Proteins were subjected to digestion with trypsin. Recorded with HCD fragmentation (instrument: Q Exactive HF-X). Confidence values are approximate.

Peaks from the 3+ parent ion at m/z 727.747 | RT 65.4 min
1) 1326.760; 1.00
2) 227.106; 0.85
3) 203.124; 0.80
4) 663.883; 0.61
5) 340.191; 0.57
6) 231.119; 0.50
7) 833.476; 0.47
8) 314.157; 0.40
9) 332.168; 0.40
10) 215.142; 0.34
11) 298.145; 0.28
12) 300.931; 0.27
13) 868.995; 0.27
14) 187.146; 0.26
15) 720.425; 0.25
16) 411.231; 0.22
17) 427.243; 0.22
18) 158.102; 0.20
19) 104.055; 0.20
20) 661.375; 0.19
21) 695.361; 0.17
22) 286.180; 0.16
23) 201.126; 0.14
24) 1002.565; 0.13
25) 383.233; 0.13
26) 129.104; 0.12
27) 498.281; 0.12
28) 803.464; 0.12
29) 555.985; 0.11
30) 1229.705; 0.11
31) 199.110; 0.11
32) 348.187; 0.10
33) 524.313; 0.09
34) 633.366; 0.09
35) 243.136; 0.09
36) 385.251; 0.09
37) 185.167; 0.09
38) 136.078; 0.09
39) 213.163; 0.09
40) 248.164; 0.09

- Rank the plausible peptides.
  MVTIAPELPGGIDLIHYLTK - near certain, 99%

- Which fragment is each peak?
  104.055: imm M, 129.104: y1-H2O, 136.078: imm Y, 187.146: internal-TI-CO, 199.110: internal-PE-CO, 201.126: internal-VT, 203.124: a2, 215.142: internal-TI, 227.106: internal-PE, 231.119: b2, 243.136: internal-EL, 248.164: y2, 286.180: internal-TIA, 298.145: internal-APE, 314.157: b3-H2O, 332.168: b3, 340.191: internal-PEL, 383.233: internal-TIAP, 385.251: internal-VTIA, 411.231: internal-IAPE, 427.243: b4-H2O, 498.281: b5-H2O, 524.313: y4, 661.375: y5, 663.883: y12(2+), 720.425: y13(2+), 833.476: y15(2+), 868.995: y16(2+), 1229.705: y11, 1326.760: y12

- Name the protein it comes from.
  N-acetylglucosamine-6-phosphate deacetylase (nagA, A0AAW8RFX9, Carnobacterium divergens), residues 167 to 186.

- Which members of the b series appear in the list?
  b2 and b3.

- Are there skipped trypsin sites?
  No missed cleavages.

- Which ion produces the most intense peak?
  m/z 1326.760: y12, the last 12 residues (PGGIDLIHYLTK), charge 1+.